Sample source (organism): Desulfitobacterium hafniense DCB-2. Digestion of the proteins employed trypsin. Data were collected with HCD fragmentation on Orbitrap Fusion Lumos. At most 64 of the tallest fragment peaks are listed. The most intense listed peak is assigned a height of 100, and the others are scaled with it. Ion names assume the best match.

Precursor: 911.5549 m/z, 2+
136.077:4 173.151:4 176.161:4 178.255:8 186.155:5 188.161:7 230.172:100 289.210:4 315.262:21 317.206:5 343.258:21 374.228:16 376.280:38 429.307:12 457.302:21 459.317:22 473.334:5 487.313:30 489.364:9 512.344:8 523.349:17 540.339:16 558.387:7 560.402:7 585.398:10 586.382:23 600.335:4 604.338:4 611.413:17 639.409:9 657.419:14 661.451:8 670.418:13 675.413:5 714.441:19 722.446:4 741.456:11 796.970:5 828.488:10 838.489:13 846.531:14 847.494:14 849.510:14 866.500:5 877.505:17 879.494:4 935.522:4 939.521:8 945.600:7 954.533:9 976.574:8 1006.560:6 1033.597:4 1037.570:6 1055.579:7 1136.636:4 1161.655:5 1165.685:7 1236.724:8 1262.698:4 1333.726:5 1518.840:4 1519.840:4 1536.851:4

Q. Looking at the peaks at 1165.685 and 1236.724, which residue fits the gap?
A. Gap 71.039: alanine (A), residue mass 71.037.

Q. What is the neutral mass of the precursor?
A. Neutral mass: 1821.095 Da; formula: (m/z − 1.00728) × 2.

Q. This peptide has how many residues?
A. It contains 14 residues.

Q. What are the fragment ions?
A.
y1 376.280
y2 489.364
y3 560.402
y4 661.451
y6 846.531
y7 945.600
y9 1165.685
y10 1236.724
b1 317.206
b2 374.228
b3 487.313
b4 586.382
b5 657.419
b6 714.441
b7 877.505
b8 976.574
b9 1033.597
b10 1161.655
b11 1262.698
b5-H2O 639.409
a1 289.210
a3 459.317
a4 558.387
a7 849.510
imm Y 136.077
cleaved tag 230.172

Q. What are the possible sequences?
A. (+229.16)-SGLVAGYVGQTALK(+229.16)
Conf.: very strong, 99%

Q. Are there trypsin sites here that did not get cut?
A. Zero.

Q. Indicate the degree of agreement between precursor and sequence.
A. The computed m/z is 911.5456; the error is therefore +10.2 ppm.

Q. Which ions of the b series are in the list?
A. b1, b2, b3, b4, b5, b6, b7, b8, b9, b10 and b11.

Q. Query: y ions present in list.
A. y1, y2, y3, y4, y6, y7, y9 and y10.